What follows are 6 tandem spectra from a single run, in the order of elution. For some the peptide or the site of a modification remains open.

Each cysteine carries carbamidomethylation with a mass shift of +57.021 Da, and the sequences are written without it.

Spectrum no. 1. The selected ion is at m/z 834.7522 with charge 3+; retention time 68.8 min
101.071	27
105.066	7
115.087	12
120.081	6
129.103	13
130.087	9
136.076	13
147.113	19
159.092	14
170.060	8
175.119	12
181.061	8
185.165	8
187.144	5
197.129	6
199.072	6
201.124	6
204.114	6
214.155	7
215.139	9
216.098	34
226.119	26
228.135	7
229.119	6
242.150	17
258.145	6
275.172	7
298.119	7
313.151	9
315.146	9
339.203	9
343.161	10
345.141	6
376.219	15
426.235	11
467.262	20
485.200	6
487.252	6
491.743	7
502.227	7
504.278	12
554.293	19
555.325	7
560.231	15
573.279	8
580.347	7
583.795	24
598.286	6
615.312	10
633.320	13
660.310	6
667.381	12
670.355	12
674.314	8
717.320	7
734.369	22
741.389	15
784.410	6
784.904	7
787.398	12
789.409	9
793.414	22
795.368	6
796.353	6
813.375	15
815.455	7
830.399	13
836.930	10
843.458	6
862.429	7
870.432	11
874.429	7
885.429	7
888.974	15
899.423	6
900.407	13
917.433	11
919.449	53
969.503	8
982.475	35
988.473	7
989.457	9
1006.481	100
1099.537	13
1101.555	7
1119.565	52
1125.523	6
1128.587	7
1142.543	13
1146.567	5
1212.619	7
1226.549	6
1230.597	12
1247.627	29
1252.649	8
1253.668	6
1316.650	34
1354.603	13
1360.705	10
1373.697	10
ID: SQSQER[Deamidated]ISPQIQLSGQTEQTQK
Match confidence: 65%
Other contenders: SQSQ[Deamidated]ERISPQIQLSGQTEQTQK (prob. 30%)
Positional isomers that this scan does not fully resolve.
Protein's organism: Homo sapiens
Observed mass: 2501.235 Da
Annotation (top candidate): y9 at 1006.48 | y8 at 919.45 | y10 at 1119.57 | b2 at 216.10 | y11 at 1247.63 | Imm-Q at 101.07 | int PQ at 226.12 | y6 at 734.37 | y14 2+ at 793.41 | int PQIQ at 467.26 | y1 at 147.11 | int QI at 242.15 | b7-NH3 at 813.38 | b5 at 560.23 | y3 at 376.22 | y5 at 633.32 | b8-NH3 at 900.41 | y1-H2O at 129.10 | b7 at 830.40 | b10 at 1142.54 | y4 at 504.28 | y11-NH3 at 1230.60 | int PQIQLS at 667.38 | b8 at 917.43 | int ISPQ at 426.24 | y5-H2O at 615.31 | y12 at 1360.71 | y15 2+ at 836.93 | int SPQ at 313.15 | int PQI at 339.20 | y9-NH3 at 989.46 | y1-NH3 at 130.09 | y9-H2O at 988.47 | b6 at 717.32 | int QI-CO at 214.16 | y10-H2O at 1101.56 | y7 at 862.43 | y14-NH3 2+ at 784.90 | int SQER[Deamidated] at 502.23 | int PQIQL at 580.35 | y2 at 275.17 | y4-NH3 at 487.25 | b2-NH3 at 199.07 | int IS at 201.12 | y2-NH3 at 258.15 | b10-NH3 at 1125.52 | b8-H2O at 899.42 | int SQE at 345.14 | y14-H2O 2+ at 784.41

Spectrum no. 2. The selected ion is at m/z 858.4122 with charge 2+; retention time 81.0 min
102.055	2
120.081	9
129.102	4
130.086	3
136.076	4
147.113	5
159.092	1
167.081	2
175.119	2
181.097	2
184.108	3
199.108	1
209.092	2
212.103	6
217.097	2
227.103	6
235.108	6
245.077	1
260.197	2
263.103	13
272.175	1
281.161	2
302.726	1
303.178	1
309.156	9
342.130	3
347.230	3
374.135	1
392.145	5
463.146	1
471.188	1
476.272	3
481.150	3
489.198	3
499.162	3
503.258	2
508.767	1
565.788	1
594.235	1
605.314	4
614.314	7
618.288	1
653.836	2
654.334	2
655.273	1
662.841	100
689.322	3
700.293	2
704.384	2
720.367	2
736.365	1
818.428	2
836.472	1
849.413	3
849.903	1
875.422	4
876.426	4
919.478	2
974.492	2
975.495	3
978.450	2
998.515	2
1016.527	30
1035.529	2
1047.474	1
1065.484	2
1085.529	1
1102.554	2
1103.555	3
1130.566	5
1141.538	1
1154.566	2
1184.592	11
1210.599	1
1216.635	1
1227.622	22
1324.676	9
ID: FDEPPNPTNVEESLK
Match confidence: 99%
Other contenders: none in contention
Elemental formula: C75H114N18O28
Protein's organism: Homo sapiens
Observed mass: 1714.810 Da
Order not shown by the fragments: F1-D2
Annotation: y12 2+ at 662.84 | y9 at 1016.53 | y11 at 1227.62 | b2 at 263.10 | Imm-F at 120.08 | y12 at 1324.68 | int PPN at 309.16 | y11 2+ at 614.31 | a2 at 235.11 | int PN at 212.10 | int EP at 227.10 | y1 at 147.11 | y10 at 1130.57 | b3 at 392.15 | y5 at 605.31 | y1-H2O at 129.10 | y3 at 347.23 | int PN-CO at 184.11 | int DEP at 342.13 | precursor-H2O 2+ at 849.41 | b4 at 489.20 | y4 at 476.27 | y1-NH3 at 130.09 | y12-NH3 2+ at 654.33 | b6 at 700.29 | y6 at 704.38 | y7 at 818.43 | y2 at 260.20 | y8 at 919.48 | Imm-E at 102.06 | y12-H2O 2+ at 653.84 | y9-H2O at 998.52 | int PT-H2O at 181.10 | int EP-H2O at 209.09 | int DE at 245.08 | b4-H2O at 471.19 | precursor-NH3 2+ at 849.90 | int PT at 199.11 | y11-NH3 at 1210.60 | y9 2+ at 508.77 | b3-H2O at 374.14 | y10 2+ at 565.79

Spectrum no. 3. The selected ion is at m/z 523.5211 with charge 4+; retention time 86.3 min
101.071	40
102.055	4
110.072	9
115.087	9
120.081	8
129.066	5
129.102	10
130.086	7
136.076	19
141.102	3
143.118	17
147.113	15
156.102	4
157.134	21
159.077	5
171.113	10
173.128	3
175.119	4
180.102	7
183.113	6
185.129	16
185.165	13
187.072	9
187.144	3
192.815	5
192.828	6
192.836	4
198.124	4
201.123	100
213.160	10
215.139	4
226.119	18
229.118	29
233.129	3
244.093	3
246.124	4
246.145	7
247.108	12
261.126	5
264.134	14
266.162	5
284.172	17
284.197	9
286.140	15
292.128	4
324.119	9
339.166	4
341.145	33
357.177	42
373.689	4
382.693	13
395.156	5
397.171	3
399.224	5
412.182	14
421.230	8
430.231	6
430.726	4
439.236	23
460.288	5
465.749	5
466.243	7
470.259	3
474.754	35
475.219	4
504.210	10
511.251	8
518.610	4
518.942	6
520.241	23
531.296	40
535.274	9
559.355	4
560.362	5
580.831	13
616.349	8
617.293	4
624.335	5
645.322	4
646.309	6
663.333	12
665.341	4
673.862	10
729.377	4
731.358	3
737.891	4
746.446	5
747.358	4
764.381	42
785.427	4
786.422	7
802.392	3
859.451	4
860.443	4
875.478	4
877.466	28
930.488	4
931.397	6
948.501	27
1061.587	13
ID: DLQYPQDAVLALTQNHHK
Match confidence: 99%
Other contenders: none in contention
Elemental formula: C92H143N27O29
Protein's organism: Homo sapiens
Observed mass: 2090.055 Da
Order not shown by the fragments: D1-L2
Annotation: a2 at 201.12 | b3 at 357.18 | y6 at 764.38 | Imm-Q at 101.07 | y9 2+ at 531.30 | y8 2+ at 474.75 | int PQD at 341.15 | b2 at 229.12 | y7 at 877.47 | y8 at 948.50 | y7 2+ at 439.24 | b4 at 520.24 | int LA-CO at 157.13 | Imm-Y at 136.08 | int PQ at 226.12 | y2 at 284.17 | int AV-CO at 143.12 | int LA at 185.13 | y1 at 147.11 | int DAV at 286.14 | int PQDA at 412.18 | int QY-CO at 264.13 | y6 2+ at 382.69 | y10 2+ at 580.83 | y9 at 1061.59 | int VL-CO at 185.17 | y5 at 663.33 | y12 2+ at 673.86 | int VL at 213.16 | y1-H2O at 129.10 | int YPQD at 504.21 | int AV at 171.11 | y4 at 535.27 | int AVL at 284.20 | Imm-H at 110.07 | int DA at 187.07 | y3 at 421.23 | int PQDAV at 511.25 | y11 2+ at 616.35 | y8-NH3 2+ at 466.24 | y1-NH3 at 130.09 | y14 2+ at 786.42 | y7-H2O 2+ at 430.23 | y5-NH3 at 646.31 | y2-H2O at 266.16 | int DAVL at 399.22 | int PQDAVL at 624.34 | int YP at 261.13 | y8-H2O 2+ at 465.75 | int DA-CO at 159.08 | int PQ-CO at 198.12 | int LT at 215.14 | y7-H2O at 859.45 | y6-NH3 at 747.36 | y13-NH3 2+ at 729.38 | b3-H2O at 339.17 | y6-H2O 2+ at 373.69 | int QY at 292.13 | y7-NH3 2+ at 430.73 | y7-NH3 at 860.44 | b5 at 617.29 | y8-H2O at 930.49 | y13 2+ at 737.89 | int QD at 244.09 | int LT-CO at 187.14 | int YP-CO at 233.13

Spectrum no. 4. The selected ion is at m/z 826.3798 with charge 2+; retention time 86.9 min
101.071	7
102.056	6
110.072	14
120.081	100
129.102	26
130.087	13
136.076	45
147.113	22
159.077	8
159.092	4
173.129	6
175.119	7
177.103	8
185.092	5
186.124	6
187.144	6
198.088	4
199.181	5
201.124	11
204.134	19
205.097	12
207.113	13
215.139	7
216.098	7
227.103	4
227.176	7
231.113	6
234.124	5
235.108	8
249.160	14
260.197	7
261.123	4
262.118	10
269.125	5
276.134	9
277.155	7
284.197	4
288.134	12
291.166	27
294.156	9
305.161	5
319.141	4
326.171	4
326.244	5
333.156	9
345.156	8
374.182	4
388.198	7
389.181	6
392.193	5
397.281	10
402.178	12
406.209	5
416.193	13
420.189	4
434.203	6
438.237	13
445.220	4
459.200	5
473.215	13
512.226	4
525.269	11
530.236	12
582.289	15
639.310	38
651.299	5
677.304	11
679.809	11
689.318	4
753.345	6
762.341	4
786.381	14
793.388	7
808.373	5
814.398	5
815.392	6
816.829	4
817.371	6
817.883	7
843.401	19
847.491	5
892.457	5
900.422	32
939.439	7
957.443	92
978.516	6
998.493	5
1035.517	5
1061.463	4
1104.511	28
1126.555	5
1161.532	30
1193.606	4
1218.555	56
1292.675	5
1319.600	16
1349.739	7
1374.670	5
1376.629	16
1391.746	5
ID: AGFGTGGFGGGFGGSFSGK
Match confidence: 99%
Other contenders: none in contention
Elemental formula: C75H102N20O23
Observed mass: 1650.745 Da
Order not shown by the fragments: A1-F3
Annotation: Imm-F at 120.08 | y11 at 957.44 | y14 at 1218.56 | y7 at 639.31 | y10 at 900.42 | y13 at 1161.53 | y12 at 1104.51 | y3 at 291.17 | y1-H2O at 129.10 | y1 at 147.11 | y9 at 843.40 | y2 at 204.13 | y15 at 1319.60 | y16 at 1376.63 | y6 at 582.29 | y8 at 786.38 | y4 at 438.24 | int SF-CO at 207.11 | b5-H2O at 416.19 | y1-NH3 at 130.09 | b6-H2O at 473.22 | int GF at 205.10 | b7-H2O at 530.24 | b8-H2O at 677.30 | y16-H2O 2+ at 679.81 | y5 at 525.27 | int GFG at 262.12 | b4 at 333.16 | b3 at 276.13 | int GT at 159.08 | int SF at 235.11 | int GF-CO at 177.10 | int GTG at 216.10 | a2 at 101.07 | y11-H2O at 939.44 | y17-H2O 2+ at 753.35 | b5 at 434.20 | y2-H2O at 186.12 | precursor-H2O 2+ at 817.37 | a5 at 406.21 | y15-H2O 2+ at 651.30 | a4 at 305.16 | int GGFG at 319.14 | int GTG-H2O at 198.09

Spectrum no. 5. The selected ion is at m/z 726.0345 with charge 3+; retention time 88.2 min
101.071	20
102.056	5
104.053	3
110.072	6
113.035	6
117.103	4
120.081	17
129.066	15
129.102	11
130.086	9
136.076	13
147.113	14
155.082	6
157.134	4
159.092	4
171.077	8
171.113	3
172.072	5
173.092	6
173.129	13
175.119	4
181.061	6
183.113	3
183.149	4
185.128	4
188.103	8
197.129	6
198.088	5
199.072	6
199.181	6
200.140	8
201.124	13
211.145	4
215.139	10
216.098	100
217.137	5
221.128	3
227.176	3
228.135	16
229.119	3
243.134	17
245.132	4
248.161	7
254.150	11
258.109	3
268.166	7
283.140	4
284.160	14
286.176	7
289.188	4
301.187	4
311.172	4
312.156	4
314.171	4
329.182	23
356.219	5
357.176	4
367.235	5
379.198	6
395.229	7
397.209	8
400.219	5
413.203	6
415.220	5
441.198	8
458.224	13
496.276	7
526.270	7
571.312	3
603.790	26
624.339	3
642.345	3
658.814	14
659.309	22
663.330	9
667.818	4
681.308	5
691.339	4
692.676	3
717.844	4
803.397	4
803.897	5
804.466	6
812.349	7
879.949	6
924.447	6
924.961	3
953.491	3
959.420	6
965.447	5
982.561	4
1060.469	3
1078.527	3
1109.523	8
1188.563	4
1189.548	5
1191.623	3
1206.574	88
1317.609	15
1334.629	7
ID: TNIELATVQPGQNFHMFTK
Match confidence: 99%
Other contenders: none in contention
Elemental formula: C97H150N26O29S
Protein's organism: Homo sapiens
Observed mass: 2175.082 Da
Order not shown by the fragments: T1-N2, T7-V8, G11-Q12, N13-F14
Annotation: b2 at 216.10 | y10 at 1206.57 | y10 2+ at 603.79 | b3 at 329.18 | y11-NH3 2+ at 659.31 | Imm-Q at 101.07 | int IE at 243.13 | Imm-F at 120.08 | int NI at 228.14 | y11-NH3 at 1317.61 | y1 at 147.11 | y11-H2O 2+ at 658.81 | int TV-CO at 173.13 | int TV at 201.12 | b4 at 458.22 | y1-H2O at 129.10 | int IE-CO at 215.14 | y1-NH3 at 130.09 | y5 at 663.33 | y9 at 1109.52 | int NI-CO at 200.14 | a2 at 188.10 | b4-NH3 at 441.20 | y2 at 248.16 | y3 at 395.23 | int LAT-H2O at 268.17 | int LAT at 286.18 | y11 at 1334.63 | y4 at 526.27 | y7 at 924.45 | int AT at 173.09 | Imm-H at 110.07 | b2-NH3 at 199.07 | int PG at 155.08 | int PGQNFH at 681.31 | int IEL at 356.22 | y10-NH3 at 1189.55 | y14 2+ 13C at 803.90 | b2-H2O at 198.09 | int ATVQ at 400.22 | Imm-E at 102.06 | int ELAT at 415.22 | int NIE at 357.18 | int LA-CO at 157.13 | int LA at 185.13 | b3-H2O at 311.17 | int QPG at 283.14 | b3-NH3 at 312.16 | y10-H2O at 1188.56 | y14 2+ at 803.40 | a3 at 301.19 | int ELA at 314.17 | y11 2+ at 667.82 | b6 at 642.35 | b5 at 571.31 | int TV-H2O at 183.11 | b6-H2O at 624.34 | b9-NH3 at 953.49 | Imm-M at 104.05

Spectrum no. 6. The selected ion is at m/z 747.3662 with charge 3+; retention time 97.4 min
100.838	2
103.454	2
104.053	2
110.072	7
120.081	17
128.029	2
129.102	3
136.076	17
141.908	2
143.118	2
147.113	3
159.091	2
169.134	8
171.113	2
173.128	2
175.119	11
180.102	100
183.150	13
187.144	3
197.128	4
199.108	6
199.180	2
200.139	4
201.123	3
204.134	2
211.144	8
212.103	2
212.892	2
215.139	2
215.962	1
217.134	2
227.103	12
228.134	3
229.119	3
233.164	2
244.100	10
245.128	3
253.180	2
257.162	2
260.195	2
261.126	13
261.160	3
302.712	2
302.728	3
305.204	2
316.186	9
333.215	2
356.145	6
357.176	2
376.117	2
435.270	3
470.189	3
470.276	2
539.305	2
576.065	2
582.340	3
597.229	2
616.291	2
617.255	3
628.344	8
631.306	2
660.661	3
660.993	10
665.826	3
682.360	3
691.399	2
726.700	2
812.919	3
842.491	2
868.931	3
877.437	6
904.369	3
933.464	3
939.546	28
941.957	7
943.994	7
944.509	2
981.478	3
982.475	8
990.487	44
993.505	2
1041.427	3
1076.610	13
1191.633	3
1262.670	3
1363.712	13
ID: LM[Oxidation]PEENFTADHPFLFFIR
Match confidence: 99%
Other contenders: none in contention
Elemental formula: C106H150N24O28S
Protein's organism: Homo sapiens
Observed mass: 2239.077 Da
Order not shown by the fragments: L1-M2, N6-F7, F13-L14, F16-I17
Annotation: y16 2+ at 990.49 | y7 at 939.55 | Imm-F at 120.08 | b2 at 261.13 | y11 at 1363.71 | y8 at 1076.61 | y1 at 175.12 | y15 2+ at 941.96 | Imm-H at 110.07 | y14 2+ at 877.44 | int PEE at 356.15 | b2-CH4SO at 197.13 | y11 2+ at 682.36 | y9 at 1191.63 | y14-NH3 2+ at 868.93 | y13 2+ at 812.92 | y10 at 1262.67 | int PEENF at 617.26 | int PEEN at 470.19 | y16 3+ at 660.66 | y3 at 435.27 | y4 at 582.34 | y16-H2O 2+ at 981.48 | y7 2+ at 470.28 | y6 at 842.49 | Imm-M at 104.05

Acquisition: Organism of origin: Homo sapiens. Saliva proteomes were collected with cotton swabs from healthy donors at waking and after breakfast and tooth brushing. Single-run and basic reversed-phase fractionated measurements quantify human and bacterial proteins. The design supports comparing the waking state with the post-prandial state. Sample conditions: material: saliva; clinical group: healthy; fraction: 1. Method used for fragmentation: HCD.